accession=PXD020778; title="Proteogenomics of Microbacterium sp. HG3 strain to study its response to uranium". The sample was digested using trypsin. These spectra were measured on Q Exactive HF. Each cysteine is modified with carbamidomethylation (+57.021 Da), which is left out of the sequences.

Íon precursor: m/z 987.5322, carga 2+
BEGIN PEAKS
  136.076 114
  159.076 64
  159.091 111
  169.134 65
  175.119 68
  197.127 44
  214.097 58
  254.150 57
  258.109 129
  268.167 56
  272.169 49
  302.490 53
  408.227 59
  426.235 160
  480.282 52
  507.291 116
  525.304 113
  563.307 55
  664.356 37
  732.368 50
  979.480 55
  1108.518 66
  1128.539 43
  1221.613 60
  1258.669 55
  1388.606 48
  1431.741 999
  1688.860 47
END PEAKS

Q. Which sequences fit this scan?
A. ATIGTVPILEWETPGHPR [90%]

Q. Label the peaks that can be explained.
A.
1431.74	y(12)
426.24	b(5)-18
525.30	b(6)-18
159.09	imm W
175.12	y(1)
1108.52	y(9)
169.13	int(VP-28)
159.08	int(GT)
1221.61	y(10)
268.17	b(3)-18
979.48	y(8)
563.31	y(5)
272.17	y(2)
1688.86	y(15)
197.13	int(VP)
664.36	y(6)

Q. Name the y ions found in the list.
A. y1, y2, y5, y6, y8, y9, y10, y12 and y15.

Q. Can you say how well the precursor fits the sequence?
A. Using the theoretical m/z of 987.5258, one obtains an error of +6.5 ppm.